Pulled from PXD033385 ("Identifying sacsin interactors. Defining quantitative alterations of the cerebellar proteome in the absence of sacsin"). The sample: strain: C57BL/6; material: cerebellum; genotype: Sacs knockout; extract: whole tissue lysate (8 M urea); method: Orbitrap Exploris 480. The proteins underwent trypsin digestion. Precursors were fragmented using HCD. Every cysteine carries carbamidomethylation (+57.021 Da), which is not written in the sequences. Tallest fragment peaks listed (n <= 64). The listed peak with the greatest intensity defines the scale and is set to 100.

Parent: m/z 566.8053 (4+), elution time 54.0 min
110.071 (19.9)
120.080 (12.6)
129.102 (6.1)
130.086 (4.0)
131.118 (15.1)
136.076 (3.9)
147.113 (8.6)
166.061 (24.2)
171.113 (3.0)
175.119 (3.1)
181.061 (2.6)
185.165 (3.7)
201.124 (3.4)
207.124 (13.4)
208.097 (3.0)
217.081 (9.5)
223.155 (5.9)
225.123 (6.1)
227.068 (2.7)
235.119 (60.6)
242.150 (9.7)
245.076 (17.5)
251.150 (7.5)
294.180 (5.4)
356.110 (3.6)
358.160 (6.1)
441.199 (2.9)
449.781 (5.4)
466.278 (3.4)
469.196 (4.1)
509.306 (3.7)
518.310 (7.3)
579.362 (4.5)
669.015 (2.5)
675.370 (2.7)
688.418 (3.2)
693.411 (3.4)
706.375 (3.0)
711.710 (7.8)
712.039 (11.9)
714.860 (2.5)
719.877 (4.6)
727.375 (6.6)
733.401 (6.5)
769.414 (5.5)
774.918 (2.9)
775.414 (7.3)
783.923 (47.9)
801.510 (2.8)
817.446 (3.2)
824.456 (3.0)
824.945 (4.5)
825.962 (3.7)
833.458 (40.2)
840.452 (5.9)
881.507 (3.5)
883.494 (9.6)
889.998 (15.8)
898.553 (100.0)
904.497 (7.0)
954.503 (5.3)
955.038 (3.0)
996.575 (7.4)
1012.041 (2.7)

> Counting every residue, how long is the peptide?
18 amino acid residues.

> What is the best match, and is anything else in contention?
LQDELVTLRLECTNLYRK
Conf.: 99%

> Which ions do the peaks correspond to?
783.923	y12++
833.458	y13++
889.998	y14++
242.150	b2
147.113	y1
775.414	y12-NH3++
727.375	b12-NH3++
733.401	y11++
225.123	b2-NH3
129.102	y1-H2O
358.160	int. DEL
579.362	y4
824.945	y13-NH3++
469.196	b4-NH3
130.086	y1-NH3
136.076	Imm-Y
466.278	y3
693.411	y5
824.456	y13-H2O++
774.918	y12-H2O++
1012.041	y16++

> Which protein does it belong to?
Microtubule-actin cross-linking factor 1, isoforms 1/2/3/4/5 (MACF1, Q9UPN3, Homo sapiens), residues 512 to 529; the same sequence is also encoded elsewhere (other genes: 1).

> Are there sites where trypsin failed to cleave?
The chain stayed uncut after R9 and R17, which makes 2.

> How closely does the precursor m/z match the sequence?
We calculate m/z 566.8071, so the error is -3.2 ppm.